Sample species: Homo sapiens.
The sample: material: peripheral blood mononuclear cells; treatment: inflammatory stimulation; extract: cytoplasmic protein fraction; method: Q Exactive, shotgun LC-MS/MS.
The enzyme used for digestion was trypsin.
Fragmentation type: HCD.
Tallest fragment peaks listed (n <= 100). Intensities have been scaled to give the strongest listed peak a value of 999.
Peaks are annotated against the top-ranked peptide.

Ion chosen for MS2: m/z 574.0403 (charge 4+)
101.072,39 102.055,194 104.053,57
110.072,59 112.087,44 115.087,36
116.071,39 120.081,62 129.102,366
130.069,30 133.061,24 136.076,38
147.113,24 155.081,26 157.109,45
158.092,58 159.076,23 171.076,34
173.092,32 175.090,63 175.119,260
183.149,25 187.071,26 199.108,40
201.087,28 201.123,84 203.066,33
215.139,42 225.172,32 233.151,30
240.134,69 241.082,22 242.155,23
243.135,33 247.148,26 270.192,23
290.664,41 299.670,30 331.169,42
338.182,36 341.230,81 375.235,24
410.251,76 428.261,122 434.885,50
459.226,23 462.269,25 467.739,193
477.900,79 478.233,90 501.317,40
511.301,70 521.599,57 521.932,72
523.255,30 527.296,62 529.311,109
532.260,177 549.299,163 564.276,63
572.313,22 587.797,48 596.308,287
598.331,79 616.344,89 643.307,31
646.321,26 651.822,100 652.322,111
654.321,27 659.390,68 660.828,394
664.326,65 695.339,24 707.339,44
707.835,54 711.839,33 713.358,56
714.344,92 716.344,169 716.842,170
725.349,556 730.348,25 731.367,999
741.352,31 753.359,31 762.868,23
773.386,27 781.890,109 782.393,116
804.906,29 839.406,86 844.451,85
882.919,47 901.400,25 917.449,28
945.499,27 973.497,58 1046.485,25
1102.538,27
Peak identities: y1 +R 175.119 | y3 +SL 375.235 | y4 +S 462.269 | y5 +S 549.299 | y6 +D 664.326 | y8++ +NR 467.739 | y9++ +E 532.260 | y10++ +K 596.308 | y11++ +E 660.828 | y12++ +E 725.349 | y13++ +I 781.890 | y13+++ 521.599 | y14++ +D 839.406 | y15++ +S 882.919 | b2 +RL 270.192 | b3 +A 341.230 | b4 +S 428.261 | b5 +T 529.311 | b6 +S 616.344 | b7 +D 731.367 | b8 +I 844.451 | b9 +E 973.497 | b10 +E 1102.538 | y1-H2O 157.109 | y1-NH3 158.092 | y6-H2O 646.321 | y8-NH3 917.449 | y8-NH3++ 459.226 | y9-NH3 1046.485 | y9-H2O++ 523.255 | y10-NH3++ 587.797 | y11-H2O++ 651.822 | y11-NH3++ 652.322 | y12-H2O++ 716.344 | y12-NH3++ 716.842 | y13-NH3++ 773.386 | b4-H2O 410.251 | b5-H2O 511.301 | b6-H2O 598.331 | b6-H2O++ 299.670 | b7-H2O 713.358 | b7-NH3 714.344 | a5 501.317 | a9 945.499 | AS internal 159.076 | SL internal 201.123 | SD internal 203.066 | IE-CO internal 215.139 | IE internal 243.135 | imm(E) 102.055 | imm(R-NH3) 112.087 | y13+++ isotope 521.932 | y13++ isotope 782.393
ID: RLASTSDIEEKENRDSSSLR (prob. 99%)
Chemical formula: C91H157N31O38; Calculated mass: 2292.1306 Da; Bonds covered: 16 of 19; Protein's organism: Homo sapiens; Measured neutral mass: 2292.132 Da